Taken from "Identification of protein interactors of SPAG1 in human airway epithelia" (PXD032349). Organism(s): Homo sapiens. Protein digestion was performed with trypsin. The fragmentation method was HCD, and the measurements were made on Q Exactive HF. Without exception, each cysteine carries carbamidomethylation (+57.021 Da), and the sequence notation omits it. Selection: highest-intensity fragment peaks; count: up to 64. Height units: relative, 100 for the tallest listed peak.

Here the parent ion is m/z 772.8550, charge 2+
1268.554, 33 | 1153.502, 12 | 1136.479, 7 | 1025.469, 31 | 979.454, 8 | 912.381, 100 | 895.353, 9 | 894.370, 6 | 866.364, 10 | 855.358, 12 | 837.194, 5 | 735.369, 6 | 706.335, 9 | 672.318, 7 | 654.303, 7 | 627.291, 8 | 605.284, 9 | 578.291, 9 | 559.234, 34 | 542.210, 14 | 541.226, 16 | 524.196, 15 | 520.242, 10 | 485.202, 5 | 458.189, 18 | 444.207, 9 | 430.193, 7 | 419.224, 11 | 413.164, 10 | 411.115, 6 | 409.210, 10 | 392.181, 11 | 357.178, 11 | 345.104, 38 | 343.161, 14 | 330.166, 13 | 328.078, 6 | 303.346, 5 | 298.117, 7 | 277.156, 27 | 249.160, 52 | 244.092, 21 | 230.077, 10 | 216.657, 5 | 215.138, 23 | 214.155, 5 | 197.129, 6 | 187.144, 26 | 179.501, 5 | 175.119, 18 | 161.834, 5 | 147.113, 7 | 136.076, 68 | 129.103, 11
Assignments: {"175.119": "y1+ +R", "578.291": "y5+", "855.358": "y7+ +NM(+31.99)", "912.381": "y8+ +G", "1025.469": "y9+ +I", "1268.554": "y11+ +DQ", "277.156": "b2+ +YL", "392.181": "b3+ +D", "520.242": "b4+ +Q", "894.370": "y8-H2O+", "895.353": "y8-NH3+", "249.160": "a2+", "244.092": "int. DQ", "357.178": "int. LDQ", "136.076": "Y immonium"}
Best hit: YLDQIGNM(+31.99)TSSQR (prob. 0.90)
Formula: C62H101N19O25S
Mass error: +1.1 ppm
Share of listed intensity explained: 49%
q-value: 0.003
Protein match: LIM domain only protein 7 (LMO7, Q8WWI1)
Organism: Homo sapiens
Precursor neutral mass: 1543.695 Da